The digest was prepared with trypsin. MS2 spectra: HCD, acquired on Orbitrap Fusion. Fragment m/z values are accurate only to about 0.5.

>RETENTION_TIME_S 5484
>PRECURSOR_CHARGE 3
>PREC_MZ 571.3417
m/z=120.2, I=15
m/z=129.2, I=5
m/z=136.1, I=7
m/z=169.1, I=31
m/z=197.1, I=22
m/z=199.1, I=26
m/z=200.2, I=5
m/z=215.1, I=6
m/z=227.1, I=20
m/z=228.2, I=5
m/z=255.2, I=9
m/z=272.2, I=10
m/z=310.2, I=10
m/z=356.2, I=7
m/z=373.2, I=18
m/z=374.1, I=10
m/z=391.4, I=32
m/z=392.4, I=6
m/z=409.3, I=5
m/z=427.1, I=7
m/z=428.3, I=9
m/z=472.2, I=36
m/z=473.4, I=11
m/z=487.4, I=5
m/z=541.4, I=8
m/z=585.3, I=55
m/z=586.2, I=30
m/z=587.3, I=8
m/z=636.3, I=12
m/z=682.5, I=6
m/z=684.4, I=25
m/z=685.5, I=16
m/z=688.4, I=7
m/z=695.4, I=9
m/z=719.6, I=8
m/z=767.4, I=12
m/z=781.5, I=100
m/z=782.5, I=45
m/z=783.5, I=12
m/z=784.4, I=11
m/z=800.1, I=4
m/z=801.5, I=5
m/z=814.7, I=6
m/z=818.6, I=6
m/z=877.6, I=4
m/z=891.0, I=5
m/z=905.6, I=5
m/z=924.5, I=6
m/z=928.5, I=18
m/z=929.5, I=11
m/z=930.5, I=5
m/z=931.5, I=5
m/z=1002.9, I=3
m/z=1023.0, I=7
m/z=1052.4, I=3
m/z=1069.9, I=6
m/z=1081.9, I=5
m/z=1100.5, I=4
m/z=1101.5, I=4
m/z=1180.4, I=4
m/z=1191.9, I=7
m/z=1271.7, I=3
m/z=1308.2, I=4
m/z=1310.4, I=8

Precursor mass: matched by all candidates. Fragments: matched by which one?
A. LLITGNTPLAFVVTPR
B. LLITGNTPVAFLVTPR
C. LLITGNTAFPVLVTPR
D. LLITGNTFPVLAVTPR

C, LLITGNTAFPVLVTPR. Matched ions (b and y): 8 for A, 9 for B, 15 for C and 9 for D.

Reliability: 99%
Peak labels: 120.2 (Imm-F), 199.1 (a2), 227.1 (b2), 255.2 (y2-NH3), 272.2 (y2), 356.2 (y3-NH3), 373.2 (y3), 391.4 (y7^2+), 472.2 (y4), 473.4 (y4 13C), 585.3 (y5), 636.3 (y12^2+), 684.4 (y6), 695.4 (b7-H2O), 767.4 (b8-NH3), 781.5 (y7), 782.5 (y7 13C), 800.1 (y15^2+), 928.5 (y8), 929.5 (y8 13C), 1100.5 (y10), 1271.7 (y12)